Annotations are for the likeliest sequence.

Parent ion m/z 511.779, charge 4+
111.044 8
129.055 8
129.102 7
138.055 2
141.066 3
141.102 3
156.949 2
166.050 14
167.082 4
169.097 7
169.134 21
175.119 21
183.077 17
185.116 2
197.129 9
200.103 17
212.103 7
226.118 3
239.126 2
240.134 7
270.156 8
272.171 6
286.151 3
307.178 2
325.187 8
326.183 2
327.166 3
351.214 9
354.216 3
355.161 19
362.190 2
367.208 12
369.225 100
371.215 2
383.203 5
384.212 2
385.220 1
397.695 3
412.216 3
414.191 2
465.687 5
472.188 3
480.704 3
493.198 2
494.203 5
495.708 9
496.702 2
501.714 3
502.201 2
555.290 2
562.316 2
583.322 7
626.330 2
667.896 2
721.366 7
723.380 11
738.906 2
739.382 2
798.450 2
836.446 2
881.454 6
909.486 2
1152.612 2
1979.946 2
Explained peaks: y3 = 369.225 | internal PV-CO = 169.134 | y1 = 175.119 | internal PAAD = 355.161 | b2 = 200.103 | b2-NH3 = 183.077 | y7 = 723.380 | y3-H2O = 351.214 | internal PV = 197.129 | internal QPV = 325.187 | y17^3+ = 583.322 | internal APA = 240.134 | internal AP = 169.097 | y2 = 272.171 | y9 = 881.454 | internal ASAP = 327.166 | internal QP = 226.118 | internal KPQ = 354.216 | internal AP-CO = 141.102 | y5 = 555.290 | y6 = 626.330 | y7^2+ = 362.190 | y3^2+ = 185.116
Assignment: AQPVQSKPQKASAPAADPPR, almost certain
Molecular formula: C88H146N28O28
Source protein: PDZ and LIM domain protein 7 (PDLIM7, Q9NR12)
Position in protein: 84-103
Species: Homo sapiens
Order not shown by the fragments: A1-Q2, V4-A11, S12-A13, A16-D17

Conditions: Species sampled: Homo sapiens. Proteolysis: trypsin. Fragmentation mode: HCD.